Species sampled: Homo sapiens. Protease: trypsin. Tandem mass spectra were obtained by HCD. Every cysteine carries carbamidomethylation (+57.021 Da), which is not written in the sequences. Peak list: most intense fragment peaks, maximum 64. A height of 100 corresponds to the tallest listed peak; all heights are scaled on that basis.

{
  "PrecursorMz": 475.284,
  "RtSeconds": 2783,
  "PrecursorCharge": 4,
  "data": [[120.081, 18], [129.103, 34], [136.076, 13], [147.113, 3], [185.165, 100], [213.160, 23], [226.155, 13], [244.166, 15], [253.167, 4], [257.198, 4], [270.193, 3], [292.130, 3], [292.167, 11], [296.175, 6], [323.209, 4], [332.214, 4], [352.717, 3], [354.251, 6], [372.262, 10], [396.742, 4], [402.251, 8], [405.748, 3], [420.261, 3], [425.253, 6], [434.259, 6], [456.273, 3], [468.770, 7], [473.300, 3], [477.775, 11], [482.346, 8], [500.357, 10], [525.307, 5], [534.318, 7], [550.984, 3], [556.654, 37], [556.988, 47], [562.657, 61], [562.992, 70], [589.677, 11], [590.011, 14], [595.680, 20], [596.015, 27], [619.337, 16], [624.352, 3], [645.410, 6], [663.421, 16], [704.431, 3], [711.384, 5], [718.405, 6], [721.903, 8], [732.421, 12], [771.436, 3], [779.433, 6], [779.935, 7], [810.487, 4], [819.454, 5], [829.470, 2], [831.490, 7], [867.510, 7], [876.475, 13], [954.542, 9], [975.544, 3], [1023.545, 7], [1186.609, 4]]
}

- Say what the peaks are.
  {"147.113": "y1 +K", "244.166": "y2 +P", "372.262": "y3 +K", "500.357": "y4 +K", "663.421": "y5 +Y", "332.214": "y5²⁺", "810.487": "y6 +F", "405.748": "y6²⁺", "867.510": "y7 +G", "434.259": "y7²⁺", "954.542": "y8 +S", "477.775": "y8²⁺", "534.318": "y9²⁺ +L", "562.657": "y13³⁺", "595.680": "y14³⁺ +V", "213.160": "b2 +LV", "482.346": "b4 +LR", "831.490": "b6 +WY", "129.103": "y1-H2O", "226.155": "y2-H2O", "354.251": "y3-H2O", "468.770": "y8-H2O²⁺", "525.307": "y9-H2O²⁺", "185.165": "a2", "257.198": "KK internal", "270.193": "LR internal", "292.130": "SGF internal", "292.167": "YK internal", "420.261": "YKK internal", "456.273": "LRW internal", "619.337": "LRWY internal", "120.081": "imm. F", "136.076": "imm. Y", "562.992": "y13³⁺ iso1", "596.015": "y14³⁺ iso1"}

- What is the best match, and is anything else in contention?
  #1 LVLRWYLSGFYKKPK - 99%

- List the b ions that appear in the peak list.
  b2, b4 and b6.

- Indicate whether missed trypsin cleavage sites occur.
  2: after R4 and K12.